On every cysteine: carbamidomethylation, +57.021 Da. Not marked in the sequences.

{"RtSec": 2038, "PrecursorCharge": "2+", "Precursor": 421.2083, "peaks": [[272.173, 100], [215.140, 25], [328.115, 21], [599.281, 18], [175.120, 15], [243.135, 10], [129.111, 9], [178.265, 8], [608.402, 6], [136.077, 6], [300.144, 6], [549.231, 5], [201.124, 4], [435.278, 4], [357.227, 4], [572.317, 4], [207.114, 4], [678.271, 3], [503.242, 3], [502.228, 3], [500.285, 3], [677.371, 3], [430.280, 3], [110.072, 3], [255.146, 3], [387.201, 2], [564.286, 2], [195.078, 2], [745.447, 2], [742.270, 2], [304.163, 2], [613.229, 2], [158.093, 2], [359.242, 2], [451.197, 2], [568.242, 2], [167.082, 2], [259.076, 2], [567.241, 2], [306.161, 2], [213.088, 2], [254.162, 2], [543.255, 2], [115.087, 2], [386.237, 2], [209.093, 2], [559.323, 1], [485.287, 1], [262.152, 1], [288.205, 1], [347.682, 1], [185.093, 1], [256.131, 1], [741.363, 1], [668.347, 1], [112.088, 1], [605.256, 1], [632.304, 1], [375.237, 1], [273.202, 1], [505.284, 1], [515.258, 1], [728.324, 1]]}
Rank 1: IEPDDPR
Certainty: 99%
PTMs: none
Formula: C35H56N10O14
Calculated mass: 840.3977 Da
Precursor mass error: +5.1 ppm
Intensity explained: 64%
Bonds covered: 6 of 6
Protein match: Probable transcriptional regulator protein, LacI family (RHE_CH02462, Q2K7E7)
Order not fixed by the main ion series: none
Interpreted peaks:
112.09: Imm-R-NH3
158.09: y1-NH3
175.12: y1
185.09: internal PD-CO
213.09: internal PD
215.14: a2
243.14: b2
254.16: y2-H2O
255.15: y2-NH3
272.17: y2
300.14: y5 2+
328.12: internal PDD
387.20: y3
502.23: y4
599.28: y5
728.32: y6

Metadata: Source organism: Rhizobium etli CFN 42. Sample conditions: strain: CFN42; material: bacteroids from root nodules; setting: symbiosis with Phaseolus vulgaris; time: 18 days post-inoculation. The protease here was trypsin. Instrument: LTQ, HCD.